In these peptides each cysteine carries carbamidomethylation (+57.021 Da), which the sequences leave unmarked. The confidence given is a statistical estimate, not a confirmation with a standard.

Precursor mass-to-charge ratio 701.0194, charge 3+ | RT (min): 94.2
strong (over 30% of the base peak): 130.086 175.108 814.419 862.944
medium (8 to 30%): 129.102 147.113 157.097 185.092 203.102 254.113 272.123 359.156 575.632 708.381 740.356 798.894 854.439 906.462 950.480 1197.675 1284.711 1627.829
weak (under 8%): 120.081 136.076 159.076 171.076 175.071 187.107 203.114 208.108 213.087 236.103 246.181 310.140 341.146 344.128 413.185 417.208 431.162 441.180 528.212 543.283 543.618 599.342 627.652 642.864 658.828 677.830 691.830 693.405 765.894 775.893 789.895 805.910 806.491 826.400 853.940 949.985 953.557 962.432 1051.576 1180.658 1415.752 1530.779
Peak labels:
| m/z | ion |
|---|---|
| 147.11 | y1 +K |
| 246.18 | y2 +V |
| 693.41 | y5 +RQY |
| 806.49 | y6 +L |
| 953.56 | y7 +F |
| 1197.68 | y9 +PF |
| 599.34 | y9 2+ |
| 1284.71 | y10 +S |
| 642.86 | y10 2+ |
| 1415.75 | y11 +M |
| 708.38 | y11 2+ |
| 1530.78 | y12 +D |
| 765.89 | y12 2+ |
| 1627.83 | y13 +P |
| 814.42 | y13 2+ |
| 862.94 | y14 2+ +P |
| 906.46 | y15 2+ +S |
| 949.99 | y16 2+ +S |
| 203.10 | b2 +TT |
| 129.10 | y1-H2O |
| 130.09 | y1-NH3 |
| 1180.66 | y9-NH3 |
| 805.91 | y13-NH3 2+ |
| 853.94 | y14-H2O 2+ |
| 854.44 | y14-NH3 2+ |
| 185.09 | b2-H2O |
| 272.12 | b3-H2O |
| 359.16 | b4-H2O |
| 175.11 | a2 |
| 175.07 | int SS |
| 213.09 | int PD |
| 310.14 | int PPD |
| 344.13 | int PDM |
| 431.16 | int PDMS |
| 441.18 | int PPDM |
| 528.21 | int PPDMS |
| 120.08 | imm. F |
| 136.08 | imm. Y |
| 950.48 | y16 2+ iso1 |
Candidate peptides:
- TTSSPPDMSPFFLRQYVK (99%)
Modifications: none
Elemental formula: C96H145N23O28S
Error: +0.6 ppm
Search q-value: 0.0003
Measured neutral mass: 2100.036 Da
Cleavage: one end was not made by the enzyme
Order taken from the database: P10-F11, R14-Y16

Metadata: Digestion of the proteins employed trypsin. Instrument: Orbitrap Exploris 480, HCD.